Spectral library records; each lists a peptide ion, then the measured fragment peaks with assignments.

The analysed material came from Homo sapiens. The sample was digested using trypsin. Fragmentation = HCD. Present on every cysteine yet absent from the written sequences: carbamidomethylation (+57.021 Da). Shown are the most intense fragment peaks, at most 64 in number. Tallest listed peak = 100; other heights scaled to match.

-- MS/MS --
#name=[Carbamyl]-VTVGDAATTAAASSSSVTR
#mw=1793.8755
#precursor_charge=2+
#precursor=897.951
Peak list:
129.103  4%
136.075  4%
143.081  2% (b1)
165.372  2%
175.119  4% (y1)
226.119  12% (b2-H2O)
244.129  9% (b2)
244.570  2%
269.125  3%
271.461  2%
276.167  4% (y2)
320.920  2%
325.188  14% (b3-H2O)
343.198  9% (b3)
373.173  9% (internal TVGD)
378.734  2%
384.142  2%
400.217  3% (b4)
497.232  3% (b5-H2O)
509.308  9%
515.244  17% (b5)
549.296  9% (y5)
573.314  3%
586.288  18% (b6)
587.278  3%
634.308  3%
636.333  9% (y6)
657.319  12% (b7)
658.314  3%
723.368  17% (y7)
758.366  3% (b8)
780.409  4%
794.399  21% (y8)
807.389  3%
815.374  4%
823.400  10%
828.937  29%
835.900  10%
841.406  4% (b9-H2O)
842.400  10%
843.910  3%
844.416  4%
865.440  23% (y9)
868.459  3%
877.464  100%
880.421  3%
888.926  3% (precursor-H2O²⁺)
902.457  9%
912.439  9% (b10-H2O)
915.431  5%
920.485  4%
936.477  21% (y10)
947.541  8%
1020.498  4% (y11-NH3)
1021.002  8%
1037.519  22% (y11)
1095.500  3%
1104.519  11%
1105.040  5%
1138.570  25% (y12)
1209.598  15% (y13)
1280.644  10% (y14)
1452.697  16% (y16)
1823.428  3%
Estimated probability: 0.90

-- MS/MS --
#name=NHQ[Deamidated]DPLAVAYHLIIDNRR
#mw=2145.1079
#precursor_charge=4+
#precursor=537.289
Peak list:
110.073  15% (imm. H)
120.082  34%
129.104  12%
136.077  32% (imm. Y)
157.099  11%
173.130  32%
175.121  21% (y1)
185.094  10%
199.183  12%
201.125  13% (internal ID-CO)
223.137  47% (y3²⁺)
229.120  10% (internal ID)
235.085  15% (b2-NH3)
251.128  10%
252.111  21% (b2)
283.147  37%
299.065  55%
301.061  9%
307.154  20%
311.142  10%
329.186  14%
413.207  9%
415.041  14%
428.762  22%
445.268  14% (y3)
450.279  20% (y7²⁺)
457.267  9% (y11³⁺)
457.600  10% (y11³⁺ isotope)
479.154  10% (b4-NH3)
496.184  50% (b4)
502.340  38%
508.637  17%
512.277  17%
514.304  14%
518.809  44% (y8²⁺)
550.339  10%
573.378  46%
583.312  10%
593.237  43% (b5)
599.868  13%
600.341  62% (y9²⁺)
615.427  20%
635.861  100% (y10²⁺)
642.409  11%
655.378  11%
664.390  15%
685.396  66% (y11²⁺)
686.475  38%
687.468  13%
706.322  29% (b6)
713.923  14%
720.914  82% (y12²⁺)
721.416  90% (y12²⁺ isotope)
746.472  26%
760.333  9% (b7-NH3)
763.442  48%
777.353  34% (b7)
826.392  33%
848.502  16%
874.530  33%
876.422  10% (b8)
900.560  11%
925.466  15%
926.500  17%
Estimated probability: 0.98

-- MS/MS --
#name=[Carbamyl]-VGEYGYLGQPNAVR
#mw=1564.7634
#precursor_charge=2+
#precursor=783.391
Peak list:
110.072  6%
115.087  17% (a1)
120.081  18%
129.102  12%
136.076  24% (imm. Y)
143.082  31% (b1)
143.118  6% (internal LG-CO)
147.113  9%
157.097  6%
171.113  6% (internal LG)
175.119  17% (y1)
187.072  12% (internal GE)
187.107  10%
200.103  14% (b2)
201.123  5%
233.165  5%
286.139  25%
301.150  12% (a3)
311.135  6% (b3-H2O)
329.145  49% (b3)
350.135  10% (internal GEY)
384.154  5% (internal YGY)
407.157  12% (internal GEYG)
467.721  5%
492.208  18% (b4)
542.223  5%
549.229  40% (b5)
556.320  88% (y5)
570.220  6%
589.317  11%
619.325  4% (y11²⁺)
666.028  4%
680.828  11%
681.328  20%
683.304  4%
684.380  15% (y6)
712.293  14% (b6)
713.306  4%
741.399  100% (y7)
746.746  13%
747.077  21%
747.403  6%
774.380  4% (precursor-H2O²⁺)
774.868  4% (precursor-NH3²⁺)
775.359  4%
823.402  5%
837.365  9%
841.429  4%
854.484  59% (y8)
858.515  6%
873.439  4%
894.477  5%
894.964  4%
926.456  5%
959.001  10%
1016.474  10%
1017.545  21% (y9)
1018.524  6%
1023.503  6%
1074.566  50% (y10)
1088.040  5%
1197.527  4%
1237.632  26% (y11)
1423.694  10% (y13)
Estimated probability: 0.99

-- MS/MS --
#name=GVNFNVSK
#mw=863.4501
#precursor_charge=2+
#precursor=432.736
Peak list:
120.082  1% (imm. F)
129.103  100% (a2)
130.088  2% (y1-NH3)
147.114  4% (y1)
157.098  33% (b2)
214.120  2% (internal VN)
216.136  1% (y2-H2O)
226.119  1%
234.125  3% (internal NF-CO)
234.146  10% (y2)
262.121  7% (internal NF)
271.142  6% (b3)
333.216  4% (y3)
337.663  4%
346.177  2% (y6-NH3²⁺)
350.727  2%
354.690  6% (y6²⁺)
359.136  1%
376.164  5% (internal NFN)
390.216  1%
404.225  1% (y7²⁺)
415.715  1%
423.730  5% (precursor-H2O²⁺)
447.260  10% (y4)
475.234  4% (internal VNFN)
562.266  1%
581.305  1%
594.329  18% (y5)
604.312  2%
691.347  11% (y6-NH3)
708.372  94% (y6)
719.343  3%
818.408  2%
Estimated probability: 0.99